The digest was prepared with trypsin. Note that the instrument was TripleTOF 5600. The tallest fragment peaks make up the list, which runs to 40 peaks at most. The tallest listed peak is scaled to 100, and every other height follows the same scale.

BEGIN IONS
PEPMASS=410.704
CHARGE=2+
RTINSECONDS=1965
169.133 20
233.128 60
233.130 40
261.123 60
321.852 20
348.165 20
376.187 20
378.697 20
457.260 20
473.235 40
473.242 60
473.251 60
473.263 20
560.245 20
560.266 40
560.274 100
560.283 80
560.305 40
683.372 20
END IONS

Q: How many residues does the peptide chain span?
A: Its length is 7 residues.

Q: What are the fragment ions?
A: 376.187 -> y3+ +SNR, 473.251 -> y4+ +P, 560.283 -> y5+ +S, 261.123 -> b2+ +M(+15.99)I, 348.165 -> b3+ +S, 233.130 -> a2+

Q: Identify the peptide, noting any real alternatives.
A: M(+15.99)ISPSNR [fairly confident]

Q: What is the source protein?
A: Geranylgeranyl diphosphate reductase, chloroplastic (CHLRE_01g050950v5, A8HNE8), residues 146 to 152.